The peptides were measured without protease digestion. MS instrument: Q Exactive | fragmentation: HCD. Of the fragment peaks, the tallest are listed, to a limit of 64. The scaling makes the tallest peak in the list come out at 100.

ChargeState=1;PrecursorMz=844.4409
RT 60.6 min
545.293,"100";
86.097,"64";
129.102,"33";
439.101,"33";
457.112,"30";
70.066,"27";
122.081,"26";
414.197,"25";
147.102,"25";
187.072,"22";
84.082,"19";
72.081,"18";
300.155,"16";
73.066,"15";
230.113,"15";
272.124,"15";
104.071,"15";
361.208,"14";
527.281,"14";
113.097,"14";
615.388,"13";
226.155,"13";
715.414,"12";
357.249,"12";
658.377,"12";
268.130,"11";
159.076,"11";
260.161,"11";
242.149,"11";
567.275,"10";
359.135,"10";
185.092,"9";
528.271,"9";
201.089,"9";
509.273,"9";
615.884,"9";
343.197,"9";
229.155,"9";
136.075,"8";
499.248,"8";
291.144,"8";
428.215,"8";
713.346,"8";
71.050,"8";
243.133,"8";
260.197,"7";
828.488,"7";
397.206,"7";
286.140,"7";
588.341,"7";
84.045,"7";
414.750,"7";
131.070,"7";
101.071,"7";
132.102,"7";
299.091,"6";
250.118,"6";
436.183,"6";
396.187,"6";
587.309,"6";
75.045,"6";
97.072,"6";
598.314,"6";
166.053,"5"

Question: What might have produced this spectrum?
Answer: ADLPSTQL
Chance of being right: 0.99
Could also be: none found

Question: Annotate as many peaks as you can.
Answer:
ion	m/z
imm(P)	70.07
imm(Q-NH3)	84.05
imm(L/I)	86.10
imm(Q)	101.07
y1	132.10
a2	159.08
b2	187.07
y2-H2O	242.15
y2	260.16
int PST-H2O	268.13
int PST	286.14
b3	300.16
y3-H2O	343.20
y3	361.21
b4	397.21
int PSTQ	414.20
y5-H2O	527.28
y5-NH3	528.27
y5	545.29
b6-H2O	567.28
y6	658.38
b7	713.35

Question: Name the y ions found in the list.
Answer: y1, y2, y3, y5 and y6.